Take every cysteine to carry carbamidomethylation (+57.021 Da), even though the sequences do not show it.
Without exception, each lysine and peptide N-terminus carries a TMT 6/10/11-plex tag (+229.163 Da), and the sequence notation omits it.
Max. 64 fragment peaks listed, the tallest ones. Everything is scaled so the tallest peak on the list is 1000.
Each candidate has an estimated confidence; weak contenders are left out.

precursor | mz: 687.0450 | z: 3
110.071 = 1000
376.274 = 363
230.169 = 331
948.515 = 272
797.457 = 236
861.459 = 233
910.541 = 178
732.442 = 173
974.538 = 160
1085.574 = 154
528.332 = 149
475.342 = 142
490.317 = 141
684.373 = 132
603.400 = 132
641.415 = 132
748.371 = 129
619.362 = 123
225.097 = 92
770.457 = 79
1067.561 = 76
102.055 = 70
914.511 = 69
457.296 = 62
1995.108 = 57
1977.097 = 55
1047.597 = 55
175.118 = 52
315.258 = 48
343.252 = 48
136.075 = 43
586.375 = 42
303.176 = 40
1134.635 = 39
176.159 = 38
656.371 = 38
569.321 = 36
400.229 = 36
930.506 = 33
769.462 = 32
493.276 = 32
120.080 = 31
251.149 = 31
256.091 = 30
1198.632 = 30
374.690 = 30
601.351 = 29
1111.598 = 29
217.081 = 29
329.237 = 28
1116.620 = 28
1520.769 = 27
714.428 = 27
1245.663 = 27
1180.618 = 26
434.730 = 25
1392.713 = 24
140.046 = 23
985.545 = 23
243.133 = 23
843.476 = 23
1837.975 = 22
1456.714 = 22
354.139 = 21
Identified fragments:
| m/z | ion |
|---|---|
| 110.071 | imm(H) |
| 376.274 | y1 |
| 230.169 | tag ion |
| 948.515 | y6 |
| 797.457 | b5-64 |
| 861.459 | b5 |
| 910.541 | b6-64 |
| 732.442 | y4 |
| 974.538 | b6 |
| 1085.574 | y7 |
| 475.342 | y2 |
| 684.373 | b4-64 |
| 603.400 | y3 |
| 748.371 | b4 |
| 225.097 | internal HS |
| 1067.561 | y7-18 |
| 102.055 | imm(E) |
| 1047.597 | b7-64 |
| 315.258 | a1 |
| 343.252 | b1 |
| 586.375 | y3-17 |
| 1134.635 | b8-64 |
| 656.371 | y9(2+) |
| 930.506 | y6-18 |
| 493.276 | internal ELIH |
| 251.149 | internal IH |
| 1198.632 | b8 |
| 1111.598 | b7 |
| 217.081 | internal SE |
| 1520.769 | b11-64 |
| 714.428 | y4-18 |
| 1180.618 | b8-18 |
| 1392.713 | b10-64 |
| 243.133 | internal EL |
| 843.476 | y5-18 |
| 1456.714 | b10 |
| 354.139 | internal HSE |
What it could be:
#1 LM[Oxidation]EELIHSEEQVK, probability 99%
Theoretical neutral mass: 2058.1073 Da | Precursor error: +2.9 ppm | Bonds covered: 10 of 12 | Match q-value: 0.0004 | Source protein: Uncharacterized protein (NEMVEDRAFT_v1g42342, A7SJS7)

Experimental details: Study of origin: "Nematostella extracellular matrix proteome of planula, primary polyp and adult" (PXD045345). Sample: Nematostella vectensis. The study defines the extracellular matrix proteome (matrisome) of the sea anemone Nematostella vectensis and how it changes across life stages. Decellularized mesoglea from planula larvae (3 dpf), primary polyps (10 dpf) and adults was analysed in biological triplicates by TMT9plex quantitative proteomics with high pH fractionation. Conditions of this sample: material: decellularized mesoglea (extracellular matrix). Digestion protease: trypsin. Data were collected on Q Exactive.